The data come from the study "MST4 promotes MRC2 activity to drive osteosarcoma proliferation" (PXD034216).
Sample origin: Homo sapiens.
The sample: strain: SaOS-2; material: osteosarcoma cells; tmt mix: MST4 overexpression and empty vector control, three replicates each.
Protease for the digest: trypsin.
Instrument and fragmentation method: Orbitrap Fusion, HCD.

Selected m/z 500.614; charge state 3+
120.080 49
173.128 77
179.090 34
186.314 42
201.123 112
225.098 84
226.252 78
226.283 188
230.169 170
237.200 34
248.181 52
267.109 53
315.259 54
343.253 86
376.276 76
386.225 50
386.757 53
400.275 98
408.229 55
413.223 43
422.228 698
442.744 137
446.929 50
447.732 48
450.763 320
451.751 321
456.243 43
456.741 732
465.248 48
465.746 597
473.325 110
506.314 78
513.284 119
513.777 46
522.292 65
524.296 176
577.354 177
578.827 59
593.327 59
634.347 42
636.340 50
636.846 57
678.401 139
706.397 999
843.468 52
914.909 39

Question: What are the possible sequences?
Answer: (+229.16)-LYAEHSLLDLP (confident)

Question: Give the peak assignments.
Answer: internal SL-CO = 173.128, internal SL = 201.123, internal HS = 225.098, cleaved tag = 230.169, internal EH = 267.109, a1 = 315.259, b1 = 343.253, b5-H2O 2+ = 413.223, b5 2+ = 422.228, b6-H2O 2+ = 456.741, b6 2+ = 465.746, b2 = 506.314, b7-H2O 2+ = 513.284, b7 2+ = 522.292, b3 = 577.354, b8 2+ = 578.827, b9 2+ = 636.340, b9 2+ isotope = 636.846, a4 = 678.401, b4 = 706.397, b5 = 843.468

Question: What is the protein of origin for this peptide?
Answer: Ceramide-1-phosphate transfer protein (CPTP, Q5TA50), residues 204 to 214.